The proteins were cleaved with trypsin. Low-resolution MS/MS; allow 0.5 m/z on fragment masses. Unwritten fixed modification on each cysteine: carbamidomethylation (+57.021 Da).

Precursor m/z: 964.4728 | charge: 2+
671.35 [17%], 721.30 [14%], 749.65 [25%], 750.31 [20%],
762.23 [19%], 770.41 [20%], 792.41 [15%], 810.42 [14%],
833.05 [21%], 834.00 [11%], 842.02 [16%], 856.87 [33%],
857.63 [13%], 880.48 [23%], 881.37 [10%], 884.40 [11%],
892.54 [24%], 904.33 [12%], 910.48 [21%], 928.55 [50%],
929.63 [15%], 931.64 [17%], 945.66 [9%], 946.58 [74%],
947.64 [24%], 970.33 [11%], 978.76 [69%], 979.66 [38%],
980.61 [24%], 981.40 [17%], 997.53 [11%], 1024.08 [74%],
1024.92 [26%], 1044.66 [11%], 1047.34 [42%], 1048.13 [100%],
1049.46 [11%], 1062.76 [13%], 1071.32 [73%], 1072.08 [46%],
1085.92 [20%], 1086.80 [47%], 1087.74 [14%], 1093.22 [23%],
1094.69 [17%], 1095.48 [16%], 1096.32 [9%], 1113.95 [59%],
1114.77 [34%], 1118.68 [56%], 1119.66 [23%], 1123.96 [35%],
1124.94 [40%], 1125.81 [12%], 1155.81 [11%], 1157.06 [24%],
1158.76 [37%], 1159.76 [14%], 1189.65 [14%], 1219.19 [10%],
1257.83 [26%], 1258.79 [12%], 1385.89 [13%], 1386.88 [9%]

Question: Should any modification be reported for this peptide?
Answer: None.

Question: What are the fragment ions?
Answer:
| m/z | ion |
|---|---|
| 931.64 | y8 |
| 1044.66 | y9 +I |
| 1158.76 | y10 +N |
| 1257.83 | y11 +V |
| 1385.89 | y12 +Q |
| 842.02 | y14++ +CH |
| 671.35 | b5 |
| 770.41 | b6 +V |
| 884.40 | b7 +N |
| 997.53 | b8 +I |
| 1159.76 | y10 isotope |
| 1258.79 | y11 isotope |
| 1386.88 | y12 isotope |

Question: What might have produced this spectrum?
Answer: {"NMCHQVNINSLEEVIK": "near certain"}

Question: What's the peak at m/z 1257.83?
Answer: The signal at m/z 1257.83 corresponds to y11, namely the last 11 residues (VNINSLEEVIK), charge 1+.

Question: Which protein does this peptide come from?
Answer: Eukaryotic translation initiation factor 3 subunit A (CHLRE_13g564250v5, A0A2K3CZ51), residues 83 to 98.

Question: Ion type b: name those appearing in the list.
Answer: b5, b6, b7 and b8.